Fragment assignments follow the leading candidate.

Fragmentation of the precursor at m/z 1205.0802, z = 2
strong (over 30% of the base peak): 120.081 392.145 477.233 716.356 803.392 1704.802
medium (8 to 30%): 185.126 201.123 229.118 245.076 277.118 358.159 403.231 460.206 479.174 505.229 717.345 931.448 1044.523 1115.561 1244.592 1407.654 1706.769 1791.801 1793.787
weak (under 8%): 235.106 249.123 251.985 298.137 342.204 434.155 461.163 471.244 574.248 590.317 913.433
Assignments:
185.126 → y1 +R[+10.0083]
403.231 → y3 +AF
716.356 → y6 +PSE
803.392 → y7 +S
931.448 → y8 +Q
1044.523 → y9 +L
1115.561 → y10 +A
1244.592 → y11 +E
1407.654 → y12 +Y
1704.802 → y15 +PAE
277.118 → b2 +FE
392.145 → b3 +D
505.229 → b4 +L
913.433 → y8-H2O
249.123 → a2
477.233 → a4
201.123 → internal LS
229.118 → internal DL
245.076 → internal ED
298.137 → internal PAE
342.204 → internal DLL
358.159 → internal EDL
471.244 → internal EDLL
120.081 → F immonium
Rank 1: FEDLLSPAEYEALQSPSEAFR[+10.0083] (0.99)
Formula: C102[13C]6H159N21[15N]4O37
Error: +2.0 ppm
Bonds covered: 13 of 20
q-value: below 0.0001
Observed mass: 2408.146 Da
Residues whose order the peaks leave open: F1-E2, L5-S6, P7-E9, P16-E18, A19-F20

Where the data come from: The origin of the sample is Homo sapiens. Peptides were generated by digestion with trypsin. Fragmentation: HCD; instrument: Q Exactive.